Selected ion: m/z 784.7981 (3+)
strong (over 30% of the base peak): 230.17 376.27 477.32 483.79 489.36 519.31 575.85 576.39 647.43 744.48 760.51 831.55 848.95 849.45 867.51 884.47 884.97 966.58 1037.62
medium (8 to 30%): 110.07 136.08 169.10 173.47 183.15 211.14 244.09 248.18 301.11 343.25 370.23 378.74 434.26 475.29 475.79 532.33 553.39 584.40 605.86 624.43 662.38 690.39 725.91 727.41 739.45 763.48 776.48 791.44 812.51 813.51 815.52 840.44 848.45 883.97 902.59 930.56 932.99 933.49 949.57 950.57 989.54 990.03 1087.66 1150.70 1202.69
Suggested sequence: (tmt)-IPIADQVAIDGGAAALASLK(tmt), confident
Modified residues: a TMT 6/10/11-plex tag on the N-terminus and a TMT 6/10/11-plex tag on K20
Formula: C100[13C]8H184N24[15N]2O31
Precursor error: -4.5 ppm
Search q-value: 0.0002
Order not shown by the fragments: P2-I3, G11-A13
What each peak is: 183.15 (internal-PI-CO), 211.14 (internal-PI), 230.17 (tag ion), 244.09 (internal-DQ), 301.11 (internal-DGGA), 343.25 (b1), 376.27 (y1), 489.36 (y2), 553.39 (b3), 576.39 (y3), 624.43 (b4), 647.43 (y4), 739.45 (b5), 760.51 (y5), 831.55 (y6), 867.51 (b6), 902.59 (y7), 966.58 (b7), 1037.62 (b8), 1087.66 (y10), 1150.70 (b9), 1202.69 (y11)

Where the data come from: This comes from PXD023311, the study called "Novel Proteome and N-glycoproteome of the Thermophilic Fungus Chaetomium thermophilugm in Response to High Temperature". The sample analysed here came from Thermochaetoides thermophila. Sample conditions: strain: CGMCC 3.17990; material: mycelium; medium: CCM medium; time: 3 days growth; temperature: 30, 50 and 55 °C mixed in one TMT set; fraction: 14. Digestion of the proteins employed trypsin. Instrument = Q Exactive Plus; fragmentation = HCD.